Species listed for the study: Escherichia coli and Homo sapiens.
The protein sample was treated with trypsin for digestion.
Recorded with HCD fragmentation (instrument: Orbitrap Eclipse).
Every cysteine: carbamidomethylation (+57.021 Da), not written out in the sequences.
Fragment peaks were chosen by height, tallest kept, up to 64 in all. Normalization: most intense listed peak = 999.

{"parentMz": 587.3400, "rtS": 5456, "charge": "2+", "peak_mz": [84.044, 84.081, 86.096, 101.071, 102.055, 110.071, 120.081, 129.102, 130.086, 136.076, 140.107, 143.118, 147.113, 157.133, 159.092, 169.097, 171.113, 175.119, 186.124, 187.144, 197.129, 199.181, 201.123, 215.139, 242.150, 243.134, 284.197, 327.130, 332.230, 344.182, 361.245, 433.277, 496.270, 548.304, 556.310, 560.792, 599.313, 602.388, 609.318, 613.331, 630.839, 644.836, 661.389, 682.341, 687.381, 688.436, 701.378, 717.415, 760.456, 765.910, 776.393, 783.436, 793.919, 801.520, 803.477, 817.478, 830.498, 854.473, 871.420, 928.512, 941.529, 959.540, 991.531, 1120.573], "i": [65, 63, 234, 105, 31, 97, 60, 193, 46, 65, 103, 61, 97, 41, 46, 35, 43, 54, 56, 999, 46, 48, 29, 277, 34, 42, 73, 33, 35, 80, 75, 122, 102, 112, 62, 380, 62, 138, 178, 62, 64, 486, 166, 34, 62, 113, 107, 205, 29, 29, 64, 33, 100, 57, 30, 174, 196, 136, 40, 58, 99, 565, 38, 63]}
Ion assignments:
mz,ion
147.11,y1 +K
361.25,y3 +TI
602.39,y5 +GK[Propionyl]
717.42,y6 +D
830.50,y7 +L
959.54,y8 +E
215.14,b2 +TI
344.18,b3 +E
129.10,y1-H2O
130.09,y1-NH3
941.53,y8-H2O
197.13,b2-H2O
187.14,a2
242.15,int. GK[Propionyl]
243.13,int. IE
84.04,immonium E-H2O
84.08,immonium K-NH3
86.10,immonium L/I
102.06,immonium E
Interpretation: TIELDGK[Propionyl]TIK - 90%
Theoretical neutral mass: 1172.6653 Da
Precursor mass error: +0.2 ppm
Matched intensity: 47%
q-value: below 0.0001
Neutral mass: 1172.665 Da
Stretches of unproven order: T1-I2, G6-K7, T8-I9